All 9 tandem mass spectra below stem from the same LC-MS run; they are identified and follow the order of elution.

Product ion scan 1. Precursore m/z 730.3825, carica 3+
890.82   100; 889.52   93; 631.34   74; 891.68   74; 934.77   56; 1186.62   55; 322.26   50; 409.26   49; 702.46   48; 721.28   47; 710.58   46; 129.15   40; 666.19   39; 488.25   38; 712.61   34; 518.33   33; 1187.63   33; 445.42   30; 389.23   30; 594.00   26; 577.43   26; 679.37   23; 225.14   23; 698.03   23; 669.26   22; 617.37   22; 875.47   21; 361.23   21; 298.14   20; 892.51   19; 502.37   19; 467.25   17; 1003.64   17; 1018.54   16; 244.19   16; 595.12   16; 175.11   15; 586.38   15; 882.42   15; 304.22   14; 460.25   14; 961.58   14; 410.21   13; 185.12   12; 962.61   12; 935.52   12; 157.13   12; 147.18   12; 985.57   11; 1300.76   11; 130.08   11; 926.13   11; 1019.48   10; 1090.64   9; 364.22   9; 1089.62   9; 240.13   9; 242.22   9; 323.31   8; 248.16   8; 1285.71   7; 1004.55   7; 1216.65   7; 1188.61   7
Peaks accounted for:
147.18	y1 +K
248.16	y2 +T
175.11	y3^2 +T
679.37	y7
889.52	y9 +PL
445.42	y9^2
1018.54	y10 +E
1089.62	y11 +A
1186.62	y12 +P
594.00	y12^2
890.82	y18^2
934.77	y19^2 +S
669.26	y20^3 +H
185.12	b2 +AL
322.26	b3 +H
409.26	b4 +S
875.47	b9
502.37	b10^2 +Q
586.38	b12^2 +PA
1300.76	b13 +E
129.15	y1-H2O
304.22	b3-H2O
488.25	b5-H2O
985.57	b10-H2O
577.43	b12-H2O^2
157.13	a2
410.21	b4 M+1
1019.48	y10 M+1
1187.63	y12 M+1
Peptide call: ALHSPGPSKQPAEPLGAAMTTK
How sure: 99%
Other contenders: n/a
Calculated mass: 2188.1310 Da
Precursor error: -2.4 ppm
Organism: Mus musculus
Neutral mass: 2188.126 Da
Residues the ladder does not order: A1-L2, P5-K9, P14-L15, G16-M19

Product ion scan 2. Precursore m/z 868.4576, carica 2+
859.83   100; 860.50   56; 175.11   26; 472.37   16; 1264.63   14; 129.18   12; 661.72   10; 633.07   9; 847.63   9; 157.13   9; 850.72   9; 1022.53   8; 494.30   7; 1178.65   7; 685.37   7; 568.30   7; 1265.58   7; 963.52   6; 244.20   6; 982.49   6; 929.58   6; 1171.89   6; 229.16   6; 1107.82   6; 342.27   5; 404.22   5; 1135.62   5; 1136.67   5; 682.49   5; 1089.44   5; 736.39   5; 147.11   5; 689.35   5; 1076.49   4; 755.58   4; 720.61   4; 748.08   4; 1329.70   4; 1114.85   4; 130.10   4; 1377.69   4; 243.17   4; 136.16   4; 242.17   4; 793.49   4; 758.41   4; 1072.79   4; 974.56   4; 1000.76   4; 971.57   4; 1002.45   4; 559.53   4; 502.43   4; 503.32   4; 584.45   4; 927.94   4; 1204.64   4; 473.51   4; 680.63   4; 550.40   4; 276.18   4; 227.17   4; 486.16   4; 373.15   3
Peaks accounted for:
175.11	y1 +R
472.37	y4 +LLA
929.58	y8
1000.76	y9 +A
1329.70	y13
244.20	b2 +RS
494.30	b4 +YS
736.39	b7 +AGN
1022.53	b10 +ASQ
1135.62	b11 +L
1264.63	b12 +E
633.07	b12^2
1377.69	b13 +L
157.13	y1-H2O
229.16	y2-NH3
342.27	y3-NH3
584.45	y5-NH3
227.17	b2-NH3
129.18	a1
859.83	p-H2O^2
136.16	imm. Y
473.51	y4 M+1
1265.58	b12 M+1
Peptide call: RSYSAGNASQLELLAR
How sure: 99%
Other contenders: n/a
Calculated mass: 1734.9013 Da
Precursor error: -0.4 ppm
Organism: Mus musculus
Neutral mass: 1734.901 Da
Residues the ladder does not order: R1-S2, A5-N7, S9-Q10, L14-A15

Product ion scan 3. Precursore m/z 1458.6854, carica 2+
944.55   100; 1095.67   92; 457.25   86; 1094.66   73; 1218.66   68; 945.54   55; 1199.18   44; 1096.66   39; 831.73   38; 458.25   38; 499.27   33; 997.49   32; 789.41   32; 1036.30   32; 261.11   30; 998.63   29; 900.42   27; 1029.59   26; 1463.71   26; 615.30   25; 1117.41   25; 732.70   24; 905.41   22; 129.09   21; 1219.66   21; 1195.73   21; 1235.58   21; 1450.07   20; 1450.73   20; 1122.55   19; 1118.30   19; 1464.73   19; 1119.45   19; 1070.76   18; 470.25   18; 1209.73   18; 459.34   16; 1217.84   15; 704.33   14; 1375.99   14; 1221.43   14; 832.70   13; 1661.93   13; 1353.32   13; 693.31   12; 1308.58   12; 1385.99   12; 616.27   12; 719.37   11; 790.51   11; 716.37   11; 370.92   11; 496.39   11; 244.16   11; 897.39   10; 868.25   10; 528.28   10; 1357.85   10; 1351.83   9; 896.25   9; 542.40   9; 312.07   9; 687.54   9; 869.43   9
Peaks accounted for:
261.11	y2 +NK
457.25	y4 +PV
528.28	y5 +A
615.30	y6 +S
716.37	y7 +T
900.42	y9 +PS
997.49	y10 +P
1094.66	y11 +P
470.25	b4
704.33	b6 +AY
1095.67	b11
129.09	y1-H2O
244.16	y2-NH3
616.27	y6 M+1
1096.66	b11 M+1
Peptide call: VIKEAYSGCSGPVDPECSPPPSTSAPVNK
How sure: 90%
Other contenders: n/a
Calculated mass: 2915.3681 Da
Precursor error: -4.1 ppm
Organism: Mus musculus
Neutral mass: 2915.356 Da
Residues the ladder does not order: V1-E4, A5-Y6, S7-G11, P12-S18, P21-S22, P26-V27, N28-K29

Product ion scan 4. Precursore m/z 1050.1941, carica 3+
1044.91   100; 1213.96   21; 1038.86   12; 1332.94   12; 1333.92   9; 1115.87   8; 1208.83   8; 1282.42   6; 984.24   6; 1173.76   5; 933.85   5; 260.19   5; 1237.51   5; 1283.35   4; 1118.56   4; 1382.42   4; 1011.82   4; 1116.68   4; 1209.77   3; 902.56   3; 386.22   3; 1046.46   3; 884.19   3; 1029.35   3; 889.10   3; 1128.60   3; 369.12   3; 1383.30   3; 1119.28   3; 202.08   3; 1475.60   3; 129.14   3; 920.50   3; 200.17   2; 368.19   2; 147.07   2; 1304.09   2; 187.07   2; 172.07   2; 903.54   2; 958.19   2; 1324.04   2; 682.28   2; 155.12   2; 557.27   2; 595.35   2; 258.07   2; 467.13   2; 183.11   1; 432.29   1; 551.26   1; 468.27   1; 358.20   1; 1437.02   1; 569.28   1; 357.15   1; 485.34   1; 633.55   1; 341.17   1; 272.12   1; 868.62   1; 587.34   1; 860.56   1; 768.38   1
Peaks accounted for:
147.07	y1 +K
260.19	y2 +L
1029.35	y9
1128.60	y10 +V
1011.82	y18^2
1115.87	y20^2 +AH
1208.83	y22^2 +AD
1282.42	y23^2 +F
1332.94	y24^2 +T
1382.42	y25^2 +V
200.17	b2 +QA
386.22	b4 +GE
369.12	b4-NH3
172.07	a2
Peptide call: QAGEVTFADAHRPKLNEGVVEFASYGDLK
How sure: 99%
Other contenders: n/a
Calculated mass: 3147.5625 Da
Precursor error: -0.7 ppm
Organism: Mus musculus
Neutral mass: 3147.560 Da
Residues the ladder does not order: Q1-A2, G3-E4, A8-D9, A10-H11, R12-V19, E21-D27

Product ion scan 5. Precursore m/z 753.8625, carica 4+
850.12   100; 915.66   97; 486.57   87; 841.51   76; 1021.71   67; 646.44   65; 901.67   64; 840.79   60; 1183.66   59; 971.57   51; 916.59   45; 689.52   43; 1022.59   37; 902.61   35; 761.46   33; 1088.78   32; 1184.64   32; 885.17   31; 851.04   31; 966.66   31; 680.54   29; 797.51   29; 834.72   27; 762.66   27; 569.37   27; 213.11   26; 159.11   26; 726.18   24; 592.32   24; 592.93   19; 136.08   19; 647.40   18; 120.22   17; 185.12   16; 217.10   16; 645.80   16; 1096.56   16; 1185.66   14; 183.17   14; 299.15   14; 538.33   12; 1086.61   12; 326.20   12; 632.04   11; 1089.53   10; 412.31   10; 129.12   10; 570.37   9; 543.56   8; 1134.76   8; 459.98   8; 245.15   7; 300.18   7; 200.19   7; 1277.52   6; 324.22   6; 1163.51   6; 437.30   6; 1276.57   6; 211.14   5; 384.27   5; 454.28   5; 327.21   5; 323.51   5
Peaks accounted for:
646.44	y6
761.46	y7 +D
971.57	y9 +PI
486.57	y9^2
1086.61	y10 +D
1183.66	y11 +P
592.32	y11^2
645.80	b10^2
689.52	b11^2 +S
538.33	b13^3 +FS
850.12	b14^2 +S
915.66	b15^2 +M
1021.71	b17^2 +PD
1277.52	y23-H2O^2
797.51	b13-H2O^2
129.12	a1 or y1-H2O
120.22	imm. F
647.40	y6 M+1
1184.64	y11 M+1
Peptide call: RRQFDEESLESFSSMPDPIDPTTVTK
How sure: 90%
Other contenders: n/a
Calculated mass: 3011.4182 Da
Precursor error: +0.9 ppm
Organism: Mus musculus
Neutral mass: 3011.421 Da
Residues the ladder does not order: R1-E10, F12-S13, P18-I19, P21-K26

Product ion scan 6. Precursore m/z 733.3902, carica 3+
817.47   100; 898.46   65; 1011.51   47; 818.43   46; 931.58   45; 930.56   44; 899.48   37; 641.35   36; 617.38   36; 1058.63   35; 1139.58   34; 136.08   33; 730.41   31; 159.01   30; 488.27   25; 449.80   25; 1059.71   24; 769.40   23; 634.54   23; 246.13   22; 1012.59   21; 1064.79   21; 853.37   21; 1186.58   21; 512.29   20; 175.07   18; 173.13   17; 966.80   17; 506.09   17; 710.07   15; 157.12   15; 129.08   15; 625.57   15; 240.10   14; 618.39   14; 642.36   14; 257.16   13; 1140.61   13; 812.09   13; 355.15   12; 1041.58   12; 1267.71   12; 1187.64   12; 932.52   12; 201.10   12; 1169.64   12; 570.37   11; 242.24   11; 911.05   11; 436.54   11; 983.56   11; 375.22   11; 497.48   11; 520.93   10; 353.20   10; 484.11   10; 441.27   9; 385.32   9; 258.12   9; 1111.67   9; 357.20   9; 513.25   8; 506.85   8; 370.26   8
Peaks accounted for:
175.07	y1 +R
246.13	y2 +A
375.22	y3 +E
488.27	y4 +L
617.38	y5 +E
730.41	y6 +L
817.47	y7 +S
930.56	y8 +L
1058.63	y9 +Q
1186.58	y10 +Q
136.08	b2^2 +NR
512.29	b4 +QL
641.35	b5 +E
769.40	b6 +Q
385.32	b6^2
898.46	b7 +E
449.80	b7^2
1011.51	b8 +L
1139.58	b9 +Q
570.37	b9^2
1267.71	b10 +Q
634.54	b10^2
157.12	y1-H2O
357.20	y3-H2O
520.93	y9-H2O^2
1169.64	y10-NH3
625.57	b10-H2O^2
983.56	a8
513.25	b4 M+1
618.39	y5 M+1
642.36	b5 M+1
818.43	y7 M+1
899.48	b7 M+1
1012.59	b8 M+1
1059.71	y9 M+1
1140.61	b9 M+1
1187.64	y10 M+1
Peptide call: NRQLEQELQQLSLELEAR via the M+1 peak
How sure: 90%
Other contenders: n/a
Calculated mass: 2196.1499 Da
Neutral mass: 2197.149 Da (M+1 peak)
Residues the ladder does not order: N1-R2, Q3-L4

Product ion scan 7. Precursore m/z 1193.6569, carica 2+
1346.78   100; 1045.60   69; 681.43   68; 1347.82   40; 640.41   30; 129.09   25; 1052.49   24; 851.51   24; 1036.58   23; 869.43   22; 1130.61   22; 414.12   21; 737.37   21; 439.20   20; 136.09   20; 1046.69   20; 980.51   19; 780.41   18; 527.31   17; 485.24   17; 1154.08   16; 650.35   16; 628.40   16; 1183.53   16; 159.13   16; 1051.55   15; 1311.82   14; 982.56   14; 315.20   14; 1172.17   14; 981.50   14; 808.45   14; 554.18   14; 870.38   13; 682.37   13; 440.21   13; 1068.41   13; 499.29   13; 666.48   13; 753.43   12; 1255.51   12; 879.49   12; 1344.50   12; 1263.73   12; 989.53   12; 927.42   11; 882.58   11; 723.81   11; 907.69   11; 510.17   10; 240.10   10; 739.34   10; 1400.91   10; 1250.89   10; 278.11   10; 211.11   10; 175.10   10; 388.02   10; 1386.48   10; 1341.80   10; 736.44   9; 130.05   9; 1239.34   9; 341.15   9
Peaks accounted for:
175.10	y1 +R
681.43	y7
780.41	y8 +V
851.51	y9 +A
1045.60	y11 +PP
1346.78	y14 +PGF
414.12	b4
527.31	b5 +L
640.41	b6 +I
753.43	b7 +I
882.58	b8 +E
1341.80	b13
510.17	b5-NH3
736.44	b7-NH3
159.13	a2
499.29	a5
682.37	y7 M+1
1046.69	y11 M+1
1347.82	y14 M+1
Peptide call: ADNILIIESAPGFPPAVPPAAGIR
How sure: 90%
Other contenders: n/a
Calculated mass: 2385.3056 Da
Precursor error: -2.7 ppm
Organism: Mus musculus
Neutral mass: 2385.299 Da
Residues the ladder does not order: A1-I4, S9-A10, P11-F13, P18-I23

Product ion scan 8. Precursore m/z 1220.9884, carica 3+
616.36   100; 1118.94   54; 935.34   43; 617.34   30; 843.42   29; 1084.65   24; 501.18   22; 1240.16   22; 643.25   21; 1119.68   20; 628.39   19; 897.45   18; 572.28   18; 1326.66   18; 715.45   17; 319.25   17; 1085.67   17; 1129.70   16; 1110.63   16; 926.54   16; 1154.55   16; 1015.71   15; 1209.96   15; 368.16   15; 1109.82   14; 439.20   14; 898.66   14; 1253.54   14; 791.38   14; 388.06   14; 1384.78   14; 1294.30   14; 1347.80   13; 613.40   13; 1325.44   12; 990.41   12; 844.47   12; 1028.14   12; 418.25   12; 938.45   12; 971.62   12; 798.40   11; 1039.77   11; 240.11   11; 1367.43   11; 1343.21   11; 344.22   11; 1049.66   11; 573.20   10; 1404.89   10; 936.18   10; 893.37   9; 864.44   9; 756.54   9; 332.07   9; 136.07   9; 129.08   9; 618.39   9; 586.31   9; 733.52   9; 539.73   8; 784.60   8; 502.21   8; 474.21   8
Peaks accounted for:
319.25	y3 +TAK
418.25	y4 +V
616.36	y6 +PT
715.45	y7 +V
843.42	y9 +GA
971.62	y10 +Q
1084.65	y11 +L
1384.78	y14 +NSV
935.34	y19^2
1118.94	y23^2
613.40	b6
798.40	b8 +AN
897.45	b9 +V
129.08	y1-H2O
617.34	y6 M+1
844.47	y9 M+1
1085.67	y11 M+1
Peptide call: DSTPVIANVVSLASAPAAQPTANTNSVLQGAVPTVTAK
How sure: 90%
Other contenders: n/a
Calculated mass: 3659.9370 Da
Precursor error: +1.7 ppm
Organism: Mus musculus
Neutral mass: 3659.943 Da
Residues the ladder does not order: D1-I6, A7-N8, V10-A15, P16-Q19, P20-T24, N25-V27, G30-A31, P33-T34, T36-K38

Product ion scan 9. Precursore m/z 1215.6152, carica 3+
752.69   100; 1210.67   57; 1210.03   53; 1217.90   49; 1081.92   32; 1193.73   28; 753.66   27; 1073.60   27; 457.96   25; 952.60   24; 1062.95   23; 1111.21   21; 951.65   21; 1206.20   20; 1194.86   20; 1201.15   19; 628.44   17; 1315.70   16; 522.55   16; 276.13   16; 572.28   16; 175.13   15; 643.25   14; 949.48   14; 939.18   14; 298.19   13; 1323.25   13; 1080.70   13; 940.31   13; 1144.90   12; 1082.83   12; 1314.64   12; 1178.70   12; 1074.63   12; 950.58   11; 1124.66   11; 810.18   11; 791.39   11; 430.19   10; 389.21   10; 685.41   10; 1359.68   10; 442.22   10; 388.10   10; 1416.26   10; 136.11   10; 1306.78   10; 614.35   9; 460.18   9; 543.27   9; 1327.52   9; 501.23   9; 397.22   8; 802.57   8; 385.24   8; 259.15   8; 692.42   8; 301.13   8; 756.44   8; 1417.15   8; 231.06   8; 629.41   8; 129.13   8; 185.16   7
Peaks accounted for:
175.13	y1 +R
457.96	y9^2
522.55	y10^2 +E
752.69	y14^2
810.18	y15^2 +D
1323.25	y25^2
1081.92	y32^3
460.18	b5
685.41	b8 +PAG
301.13	y3-H2O
298.19	b3-H2O
385.24	b4-H2O
442.22	b5-H2O
1359.68	a16
628.44	b7 or y7-NH3
1210.03	p-H2O^3
Peptide call: [Acetyl]-ATTSGPAGIAMGSVGSLLERQDFSPEELRAALAGSR
How sure: 90%
Other contenders: n/a
Calculated mass: 3643.8264 Da
Precursor error: -0.7 ppm
Organism: Mus musculus
Neutral mass: 3643.824 Da
Residues the ladder does not order: A1-S4, P6-G8, I9-M11, G12-Q21, F23-E26, L28-S35

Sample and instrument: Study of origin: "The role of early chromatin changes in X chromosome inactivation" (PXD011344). Source organism: Mus musculus. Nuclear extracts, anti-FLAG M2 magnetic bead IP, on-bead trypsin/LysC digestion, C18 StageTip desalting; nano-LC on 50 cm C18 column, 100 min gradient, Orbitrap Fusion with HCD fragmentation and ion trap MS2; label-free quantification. Recorded for this sample: strain: TX1072 female embryonic stem cell line or derived clone; material: embryonic stem cell nuclear extract; extract: anti-FLAG immunoprecipitation, on-bead digest. The protein sample was treated with trypsin for digestion. The peptide ions were fragmented by HCD; the mass spectrometer was Orbitrap Fusion. Fragment m/z values are accurate only to about 0.5.